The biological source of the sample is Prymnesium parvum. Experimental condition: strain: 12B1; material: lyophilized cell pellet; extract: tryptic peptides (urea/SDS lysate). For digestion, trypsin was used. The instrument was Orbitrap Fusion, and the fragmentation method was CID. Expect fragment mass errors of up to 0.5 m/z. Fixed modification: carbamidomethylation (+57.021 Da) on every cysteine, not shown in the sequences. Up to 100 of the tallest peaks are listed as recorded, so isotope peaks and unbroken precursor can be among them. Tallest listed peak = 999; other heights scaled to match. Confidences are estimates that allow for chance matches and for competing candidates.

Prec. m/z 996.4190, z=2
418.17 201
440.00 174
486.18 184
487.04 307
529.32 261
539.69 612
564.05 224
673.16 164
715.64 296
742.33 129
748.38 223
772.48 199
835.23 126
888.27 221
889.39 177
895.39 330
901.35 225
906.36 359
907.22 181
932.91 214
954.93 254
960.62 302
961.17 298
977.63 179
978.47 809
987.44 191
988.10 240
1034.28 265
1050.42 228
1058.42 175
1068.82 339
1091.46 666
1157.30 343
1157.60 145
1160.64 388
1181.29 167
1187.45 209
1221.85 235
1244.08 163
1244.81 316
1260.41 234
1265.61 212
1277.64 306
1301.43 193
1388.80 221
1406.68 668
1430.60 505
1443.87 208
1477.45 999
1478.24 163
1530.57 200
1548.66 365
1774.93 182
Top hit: GEGAEAAEGEGGAASGESGEAAK 99%
Modifications: none | Elemental formula: C77H122N24O38 | Theoretical neutral mass: 1990.8352 Da | Precursor mass error: -5.9 ppm | Matched intensity: 46% | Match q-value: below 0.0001 | Protein: FHA domain-containing protein (AB1Y20_006479, A0AB34IXV0) | Position in protein: 557-579 | Organism: Prymnesium parvum | Measured neutral mass: 1990.823 Da
Fragment annotation: 418.17 -> y(4) | 673.16 -> y(7)-H2O | 748.38 -> y(8) | 772.48 -> b(9) | 835.23 -> y(9) | 901.35 -> b(10) | 906.36 -> y(10) | 907.22 -> y(10) iso1 | 977.63 -> y(11) | 987.44 -> precursor-H2O 2+ | 1034.28 -> y(12) | 1058.42 -> a(13) | 1091.46 -> y(13) | 1157.30 -> b(14) | 1277.64 -> y(15) | 1301.43 -> b(16) | 1406.68 -> y(16) | 1430.60 -> b(17) | 1477.45 -> y(17) | 1530.57 -> y(18)-H2O | 1548.66 -> y(18) | 1774.93 -> b(21)